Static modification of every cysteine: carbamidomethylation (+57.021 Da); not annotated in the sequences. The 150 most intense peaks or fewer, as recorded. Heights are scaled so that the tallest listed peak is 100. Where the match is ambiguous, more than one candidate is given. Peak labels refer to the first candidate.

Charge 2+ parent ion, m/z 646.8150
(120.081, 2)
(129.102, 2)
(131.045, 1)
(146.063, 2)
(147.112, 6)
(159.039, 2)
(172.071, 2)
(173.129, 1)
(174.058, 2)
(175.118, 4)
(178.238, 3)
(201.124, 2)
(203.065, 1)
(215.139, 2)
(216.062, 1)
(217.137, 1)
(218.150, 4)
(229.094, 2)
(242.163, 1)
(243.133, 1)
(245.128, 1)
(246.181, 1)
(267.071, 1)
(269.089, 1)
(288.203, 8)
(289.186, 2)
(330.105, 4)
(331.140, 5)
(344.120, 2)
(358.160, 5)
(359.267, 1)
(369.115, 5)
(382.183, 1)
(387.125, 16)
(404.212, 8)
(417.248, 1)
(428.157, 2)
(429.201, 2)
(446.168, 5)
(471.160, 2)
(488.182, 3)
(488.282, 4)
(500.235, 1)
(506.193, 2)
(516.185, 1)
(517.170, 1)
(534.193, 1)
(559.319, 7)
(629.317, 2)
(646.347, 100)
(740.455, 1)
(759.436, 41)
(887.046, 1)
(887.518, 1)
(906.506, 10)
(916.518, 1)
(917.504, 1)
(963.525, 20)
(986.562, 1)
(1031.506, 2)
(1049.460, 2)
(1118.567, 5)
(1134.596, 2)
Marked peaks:
- imm. F, 120.081
- a1, 131.045
- b1, 159.039
- internal GN, 172.071
- internal IS-CO, 173.129
- y1, 175.118
- internal IS, 201.124
- internal EL-CO, 215.139
- b2, 216.062
- internal GNG, 229.094
- internal EL, 243.133
- y2, 288.203
- b3, 330.105
- b4-H2O, 369.115
- b4, 387.125
- y3, 417.248
- y4, 488.282
- b5-H2O, 516.185
- b5-NH3, 517.170
- b5, 534.193
- y5, 559.319
- y6-NH3, 629.317
- y7, 759.436
- y8, 906.506
- y9, 963.525
- y11, 1134.596
Best hit: (+43.01)-DGNGFISAAELR, 0.85
Mods: carbamylation on the N-terminus
Monoisotopic mass: 1291.6157 Da
Mass error: -0.2 ppm
Matched intensity: 44%
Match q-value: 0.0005
Precursor neutral mass: 1291.615 Da

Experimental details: Organisms in this study: Spodoptera frugiperda and Trichoplusia ni. Protease: trypsin. Processing: isotope clusters collapsed and converted to charge 1; other peaks left as measured.